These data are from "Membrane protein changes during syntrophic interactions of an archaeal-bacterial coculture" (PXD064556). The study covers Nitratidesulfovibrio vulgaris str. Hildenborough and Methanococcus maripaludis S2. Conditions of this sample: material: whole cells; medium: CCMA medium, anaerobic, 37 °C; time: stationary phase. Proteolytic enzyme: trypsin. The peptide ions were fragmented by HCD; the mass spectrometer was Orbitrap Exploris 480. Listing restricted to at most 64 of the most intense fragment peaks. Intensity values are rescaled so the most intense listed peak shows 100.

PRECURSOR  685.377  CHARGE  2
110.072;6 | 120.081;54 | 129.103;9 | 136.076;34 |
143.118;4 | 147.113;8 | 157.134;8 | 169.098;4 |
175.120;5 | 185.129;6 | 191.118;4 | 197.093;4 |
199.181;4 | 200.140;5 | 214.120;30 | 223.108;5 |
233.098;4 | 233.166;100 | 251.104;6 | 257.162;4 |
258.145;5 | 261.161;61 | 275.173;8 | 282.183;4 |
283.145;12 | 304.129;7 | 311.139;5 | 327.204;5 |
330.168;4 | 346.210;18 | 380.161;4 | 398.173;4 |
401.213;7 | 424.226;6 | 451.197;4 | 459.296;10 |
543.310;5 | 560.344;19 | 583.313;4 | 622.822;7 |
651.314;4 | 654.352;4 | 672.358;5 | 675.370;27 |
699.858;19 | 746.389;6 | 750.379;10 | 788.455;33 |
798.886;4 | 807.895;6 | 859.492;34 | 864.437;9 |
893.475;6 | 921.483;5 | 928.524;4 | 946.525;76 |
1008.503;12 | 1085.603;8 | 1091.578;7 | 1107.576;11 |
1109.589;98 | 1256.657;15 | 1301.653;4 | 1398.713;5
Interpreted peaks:
233.166 a2
1109.589 y10
946.525 y9
261.161 b2
120.081 Imm-F
859.492 y8
136.076 Imm-Y
788.455 y7
675.370 y6
560.344 y5
346.210 y3
1256.657 y11
283.145 internal-FY-CO
459.296 y4
129.103 y1-H2O
147.113 y1
275.173 y2
157.134 internal-AL-CO
1091.578 y10-H2O
424.226 b3
185.129 internal-AL
251.104 internal-YS
223.108 internal-YS-CO
258.145 y2-NH3
311.139 internal-FY
380.161 internal-FYS-H2O
257.162 y2-H2O
398.173 internal-FYS
330.168 internal-LDT
Proposed sequence: IFYSALDTLAQK (99%)
Chemical formula: C64H100N14O19; Theoretical neutral mass: 1368.7289 Da; Explained intensity: 75%; Source protein: Small ribosomal subunit protein uS7 (rpsG, Q72CI4); Residues: 42-53; Species: Nitratidesulfovibrio vulgaris; Neutral mass: 1368.739 Da
Likely co-fragmented peptide: VNIIDTPGHVDFTIEVER (3+, m/z 685.36): y1 175.120, b2 214.120, b3 327.204, y7 893.475, y8 1008.503, y9 1107.576, y11 1301.653, y12 1398.713